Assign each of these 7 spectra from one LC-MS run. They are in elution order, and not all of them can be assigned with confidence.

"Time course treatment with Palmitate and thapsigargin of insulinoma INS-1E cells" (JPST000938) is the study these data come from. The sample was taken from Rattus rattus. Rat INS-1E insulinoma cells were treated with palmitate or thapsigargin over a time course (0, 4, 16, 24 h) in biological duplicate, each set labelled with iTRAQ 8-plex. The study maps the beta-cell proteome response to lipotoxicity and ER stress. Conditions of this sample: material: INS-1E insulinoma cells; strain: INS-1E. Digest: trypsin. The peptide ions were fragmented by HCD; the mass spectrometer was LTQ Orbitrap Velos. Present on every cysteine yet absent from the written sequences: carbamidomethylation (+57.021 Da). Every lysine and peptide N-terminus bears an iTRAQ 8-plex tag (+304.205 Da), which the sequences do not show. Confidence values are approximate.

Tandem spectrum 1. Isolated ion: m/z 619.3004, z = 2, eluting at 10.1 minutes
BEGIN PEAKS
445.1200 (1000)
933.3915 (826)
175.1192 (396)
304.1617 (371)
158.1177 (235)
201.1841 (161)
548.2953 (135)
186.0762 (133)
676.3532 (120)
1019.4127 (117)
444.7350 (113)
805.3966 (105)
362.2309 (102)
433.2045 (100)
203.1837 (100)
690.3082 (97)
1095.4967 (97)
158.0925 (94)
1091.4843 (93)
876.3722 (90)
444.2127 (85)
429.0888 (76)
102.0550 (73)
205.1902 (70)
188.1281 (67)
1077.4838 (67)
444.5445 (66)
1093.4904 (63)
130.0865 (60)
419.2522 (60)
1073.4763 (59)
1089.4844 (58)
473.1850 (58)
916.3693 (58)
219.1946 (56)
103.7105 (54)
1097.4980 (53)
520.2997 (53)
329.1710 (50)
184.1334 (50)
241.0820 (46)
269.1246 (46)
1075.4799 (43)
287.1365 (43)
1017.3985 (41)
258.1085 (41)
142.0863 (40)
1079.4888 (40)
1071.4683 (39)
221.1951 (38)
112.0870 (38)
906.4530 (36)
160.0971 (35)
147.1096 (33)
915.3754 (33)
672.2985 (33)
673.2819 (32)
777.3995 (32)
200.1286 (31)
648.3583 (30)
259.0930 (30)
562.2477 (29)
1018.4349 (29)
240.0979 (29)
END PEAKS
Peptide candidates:
1) GGEQEEER	almost certain
Calculated mass: 1236.5889 Da; Mass error: -2.2 ppm; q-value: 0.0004; Observed mass: 1236.586 Da
Peaks accounted for: y1 175.1192, y2 304.1617, b3 548.2953, b4 676.3532, b5 805.3966, b1 362.2309, y3 433.2045, y5 690.3082, y1-NH3 158.0925, y7 876.3722, imm. E 102.0550, b2 419.2522, a3 520.2997, y2-NH3 287.1365, imm. R-NH3 112.0870, y5-H2O 672.2985, y5-NH3 673.2819, a5 777.3995, a4 648.3583, y4 562.2477

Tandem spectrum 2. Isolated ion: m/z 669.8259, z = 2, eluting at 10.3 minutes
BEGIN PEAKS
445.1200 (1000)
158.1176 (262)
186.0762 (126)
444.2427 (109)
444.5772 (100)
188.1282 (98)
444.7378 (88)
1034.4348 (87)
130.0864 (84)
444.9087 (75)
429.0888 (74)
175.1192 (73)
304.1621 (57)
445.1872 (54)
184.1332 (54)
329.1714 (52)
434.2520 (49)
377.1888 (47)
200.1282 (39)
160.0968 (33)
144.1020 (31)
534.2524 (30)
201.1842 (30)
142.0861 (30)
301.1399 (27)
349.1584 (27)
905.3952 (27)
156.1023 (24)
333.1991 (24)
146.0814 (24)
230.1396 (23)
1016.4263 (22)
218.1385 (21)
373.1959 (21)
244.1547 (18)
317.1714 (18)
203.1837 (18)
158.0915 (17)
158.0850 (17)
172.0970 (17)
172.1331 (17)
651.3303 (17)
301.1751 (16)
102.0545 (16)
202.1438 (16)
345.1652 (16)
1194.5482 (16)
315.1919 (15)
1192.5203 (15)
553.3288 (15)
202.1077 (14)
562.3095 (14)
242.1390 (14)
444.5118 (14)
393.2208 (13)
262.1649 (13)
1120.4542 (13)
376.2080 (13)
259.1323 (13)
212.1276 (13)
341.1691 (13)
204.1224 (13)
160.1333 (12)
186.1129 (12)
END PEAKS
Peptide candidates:
1) EQNETEER	highly likely
Calculated mass: 1337.6366 Da; Mass error: +0.5 ppm; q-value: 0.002; Observed mass: 1337.637 Da
Peaks accounted for: y1 175.1192, y2 304.1621, b1 434.2520, y4 534.2524, y7 905.3952, y1-NH3 158.0915, imm. E 102.0545, b2 562.3095

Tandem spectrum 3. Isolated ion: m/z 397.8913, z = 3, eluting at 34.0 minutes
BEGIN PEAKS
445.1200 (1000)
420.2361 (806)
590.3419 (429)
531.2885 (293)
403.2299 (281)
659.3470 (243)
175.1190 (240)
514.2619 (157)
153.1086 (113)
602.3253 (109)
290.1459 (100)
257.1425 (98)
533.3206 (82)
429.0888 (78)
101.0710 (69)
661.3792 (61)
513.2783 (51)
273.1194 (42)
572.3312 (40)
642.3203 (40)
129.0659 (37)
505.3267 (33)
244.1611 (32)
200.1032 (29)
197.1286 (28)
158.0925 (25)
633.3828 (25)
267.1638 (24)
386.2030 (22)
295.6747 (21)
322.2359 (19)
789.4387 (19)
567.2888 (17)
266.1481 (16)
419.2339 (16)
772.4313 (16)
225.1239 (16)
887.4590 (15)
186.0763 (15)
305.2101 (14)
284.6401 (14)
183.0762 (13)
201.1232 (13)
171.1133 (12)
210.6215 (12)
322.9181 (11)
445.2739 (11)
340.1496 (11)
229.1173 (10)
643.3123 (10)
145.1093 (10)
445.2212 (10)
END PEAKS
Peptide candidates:
1) DLGAQLDR	almost certain
Calculated mass: 1190.6562 Da; Mass error: -3.5 ppm; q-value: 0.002; Observed mass: 1190.652 Da
Peaks accounted for: b1 420.2361, b3 590.3419, y4 531.2885, y3 403.2299, y6 659.3470, y1 175.1190, y4-NH3 514.2619, y5 602.3253, y2 290.1459, y4-H2O^2 257.1425, b2 533.3206, imm. Q 101.0710, b4 661.3792, y4-H2O 513.2783, y2-NH3 273.1194, b3-H2O 572.3312, y6-NH3 642.3203, internal GA 129.0659, a2 505.3267, internal AQ 200.1032, y1-NH3 158.0925, a4 633.3828, y3-NH3 386.2030, b5 789.4387, y4^2 266.1481, y7 772.4313, cleaved tag 305.2101, internal LD-CO 201.1232, internal LG 171.1133, internal LD 229.1173, y6-NH3 isotope 643.3123

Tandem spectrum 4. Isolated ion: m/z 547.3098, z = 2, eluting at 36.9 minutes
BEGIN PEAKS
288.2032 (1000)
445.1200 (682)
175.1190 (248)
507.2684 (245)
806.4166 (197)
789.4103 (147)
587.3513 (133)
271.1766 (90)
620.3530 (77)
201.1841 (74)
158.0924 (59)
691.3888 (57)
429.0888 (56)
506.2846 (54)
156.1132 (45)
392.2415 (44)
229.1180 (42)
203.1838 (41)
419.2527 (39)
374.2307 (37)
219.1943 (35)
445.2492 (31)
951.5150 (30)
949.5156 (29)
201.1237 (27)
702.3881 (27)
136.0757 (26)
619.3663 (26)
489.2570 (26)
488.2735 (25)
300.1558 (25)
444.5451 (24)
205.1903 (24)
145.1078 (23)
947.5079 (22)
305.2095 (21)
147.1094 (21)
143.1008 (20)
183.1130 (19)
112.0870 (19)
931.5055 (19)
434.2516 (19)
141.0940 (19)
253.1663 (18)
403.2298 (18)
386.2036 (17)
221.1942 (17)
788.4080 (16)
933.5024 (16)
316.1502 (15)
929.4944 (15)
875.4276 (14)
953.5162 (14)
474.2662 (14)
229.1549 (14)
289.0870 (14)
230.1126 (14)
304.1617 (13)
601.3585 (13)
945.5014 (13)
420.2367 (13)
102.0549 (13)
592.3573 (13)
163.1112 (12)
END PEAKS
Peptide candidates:
1) SDLADLR	more likely than not
2) SDIADIR	less likely
Observed mass: 1092.605 Da
Peaks accounted for (best match): y2 288.2032, y1 175.1190, b2 507.2684, b5 806.4166, y5 587.3513, y2-NH3 271.1766, b3 620.3530, y1-NH3 158.0924, b4 691.3888, b1 392.2415, internal DL 229.1180, internal DL-CO 201.1237, b2-H2O 489.2570, internal DLA 300.1558, cleaved tag 305.2095, imm. R-NH3 112.0870, y3 403.2298, y3-NH3 386.2036, b5-H2O 788.4080, y4 474.2662, a3 592.3573

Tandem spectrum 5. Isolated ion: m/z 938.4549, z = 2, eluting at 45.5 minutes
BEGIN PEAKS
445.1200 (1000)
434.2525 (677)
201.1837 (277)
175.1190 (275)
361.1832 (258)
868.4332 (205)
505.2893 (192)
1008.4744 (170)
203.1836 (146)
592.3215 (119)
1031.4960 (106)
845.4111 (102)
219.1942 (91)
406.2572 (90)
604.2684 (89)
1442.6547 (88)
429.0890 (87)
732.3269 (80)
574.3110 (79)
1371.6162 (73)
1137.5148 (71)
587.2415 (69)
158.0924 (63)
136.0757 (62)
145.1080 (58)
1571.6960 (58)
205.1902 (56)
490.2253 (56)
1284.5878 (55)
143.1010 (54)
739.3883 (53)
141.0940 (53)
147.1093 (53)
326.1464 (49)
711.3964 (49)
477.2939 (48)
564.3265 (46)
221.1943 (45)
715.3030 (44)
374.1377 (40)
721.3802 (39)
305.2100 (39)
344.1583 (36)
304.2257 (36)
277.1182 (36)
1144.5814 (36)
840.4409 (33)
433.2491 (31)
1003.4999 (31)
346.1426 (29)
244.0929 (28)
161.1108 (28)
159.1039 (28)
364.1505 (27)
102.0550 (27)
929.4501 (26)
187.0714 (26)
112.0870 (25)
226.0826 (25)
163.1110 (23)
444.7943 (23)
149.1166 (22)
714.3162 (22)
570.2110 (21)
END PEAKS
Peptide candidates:
1) EASFEYLQNEGER	almost certain
Calculated mass: 1874.8953 Da; Mass error: -0.0 ppm; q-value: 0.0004; Observed mass: 1874.895 Da
Peaks accounted for: b1 434.2525, y1 175.1190, y3 361.1832, b5 868.4332, b2 505.2893, y8 1008.4744, b3 592.3215, b6 1031.4960, y7 845.4111, a1 406.2572, y5 604.2684, y12 1442.6547, y6 732.3269, b3-H2O 574.3110, y11 1371.6162, y9 1137.5148, y5-NH3 587.2415, y1-NH3 158.0924, imm. Y 136.0757, y4 490.2253, y10 1284.5878, b4 739.3883, a4 711.3964, a2 477.2939, a3 564.3265, y6-NH3 715.3030, b4-H2O 721.3802, cleaved tag 305.2100, y3-NH3 344.1583, internal FE 277.1182, b7 1144.5814, a5 840.4409, a6 1003.4999, internal SFE-H2O 346.1426, internal NE 244.0929, internal SFE 364.1505, imm. E 102.0550, p-H2O^2 929.4501, internal EG 187.0714, imm. R-NH3 112.0870, internal NE-H2O 226.0826, y6-H2O 714.3162

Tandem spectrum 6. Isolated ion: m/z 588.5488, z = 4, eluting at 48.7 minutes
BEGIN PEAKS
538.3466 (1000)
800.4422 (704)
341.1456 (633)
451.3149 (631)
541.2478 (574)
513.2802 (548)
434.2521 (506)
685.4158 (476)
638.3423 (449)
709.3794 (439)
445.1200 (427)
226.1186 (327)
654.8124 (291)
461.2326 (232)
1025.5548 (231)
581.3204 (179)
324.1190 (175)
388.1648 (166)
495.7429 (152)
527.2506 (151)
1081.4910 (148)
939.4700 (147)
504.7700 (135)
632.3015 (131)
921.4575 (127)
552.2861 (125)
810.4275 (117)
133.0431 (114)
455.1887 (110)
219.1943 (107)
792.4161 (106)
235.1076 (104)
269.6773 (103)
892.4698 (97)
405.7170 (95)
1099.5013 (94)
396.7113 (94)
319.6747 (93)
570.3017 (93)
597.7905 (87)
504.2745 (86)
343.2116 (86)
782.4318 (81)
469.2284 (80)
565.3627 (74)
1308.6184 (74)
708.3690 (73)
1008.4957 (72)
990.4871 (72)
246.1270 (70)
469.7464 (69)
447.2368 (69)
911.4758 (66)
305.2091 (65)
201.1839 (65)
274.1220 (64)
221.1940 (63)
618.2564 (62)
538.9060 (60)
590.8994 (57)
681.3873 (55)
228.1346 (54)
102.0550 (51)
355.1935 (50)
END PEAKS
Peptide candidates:
1) EFGATECINPQDFSK	almost certain
Calculated mass: 2350.1725 Da; Mass error: -2.7 ppm; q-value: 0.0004; Observed mass: 2350.166 Da
Peaks accounted for: y2 538.3466, y4 800.4422, internal PQD 341.1456, y1 451.3149, y6^2 513.2802, b1 434.2521, y3 685.4158, b3 638.3423, b4 709.3794, internal PQ 226.1186, y6 1025.5548, b2 581.3204, internal CIN 388.1648, b7-H2O 1081.4910, b6 939.4700, y6-NH3^2 504.7700, b6-H2O 921.4575, b5 810.4275, imm. C(cam) 133.0431, internal NPQD 455.1887, b5-H2O 792.4161, internal FS 235.1076, y2^2 269.6773, b7 1099.5013, y7^2 570.3017, y6-H2O^2 504.2745, y3^2 343.2116, y4-H2O 782.4318, b9-H2O 1308.6184, internal CI-CO 246.1270, y5-NH3 911.4758, cleaved tag 305.2091, internal CI 274.1220, a4 681.3873, internal IN 228.1346, imm. E 102.0550

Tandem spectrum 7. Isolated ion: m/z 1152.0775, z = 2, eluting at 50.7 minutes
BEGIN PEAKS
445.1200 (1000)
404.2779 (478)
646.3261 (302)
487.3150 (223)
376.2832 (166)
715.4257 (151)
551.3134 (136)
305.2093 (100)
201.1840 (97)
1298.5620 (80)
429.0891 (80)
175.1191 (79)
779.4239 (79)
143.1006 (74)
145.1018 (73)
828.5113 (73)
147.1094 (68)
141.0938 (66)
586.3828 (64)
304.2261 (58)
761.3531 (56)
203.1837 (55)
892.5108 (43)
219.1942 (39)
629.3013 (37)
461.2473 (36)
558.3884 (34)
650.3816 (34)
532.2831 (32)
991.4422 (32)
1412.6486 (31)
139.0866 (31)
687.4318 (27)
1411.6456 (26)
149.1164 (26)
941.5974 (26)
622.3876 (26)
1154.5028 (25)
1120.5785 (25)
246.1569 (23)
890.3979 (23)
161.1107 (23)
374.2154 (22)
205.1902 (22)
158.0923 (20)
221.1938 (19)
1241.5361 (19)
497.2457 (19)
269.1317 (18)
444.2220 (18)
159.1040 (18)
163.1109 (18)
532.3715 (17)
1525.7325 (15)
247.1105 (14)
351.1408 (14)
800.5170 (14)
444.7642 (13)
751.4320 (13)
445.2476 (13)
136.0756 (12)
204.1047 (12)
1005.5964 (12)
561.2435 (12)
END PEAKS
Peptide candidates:
1) VM[+15.9949]VELLGSYTEDNASQAR	almost certain
Calculated mass: 2302.1418 Da; Mass error: -0.6 ppm; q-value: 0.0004; Observed mass: 2302.140 Da
Peaks accounted for: b1 404.2779, y6 646.3261, b2-CH4SO 487.3150, a1 376.2832, b4-CH4SO 715.4257, b2 551.3134, cleaved tag 305.2093, y12 1298.5620, y1 175.1191, b4 779.4239, b5-CH4SO 828.5113, b3-CH4SO 586.3828, y7 761.3531, b5 892.5108, y6-NH3 629.3013, y4 461.2473, b3 650.3816, y5 532.2831, y9 991.4422, y13 isotope 1412.6486, y13 1411.6456, b6-CH4SO 941.5974, a3 622.3876, y10 1154.5028, y2 246.1569, y8 890.3979, y3 374.2154, y1-NH3 158.0923, y11 1241.5361, y4-NH3 444.2220, internal M[+15.9949]V 247.1105, a4 751.4320, imm. Y 136.0756, b6 1005.5964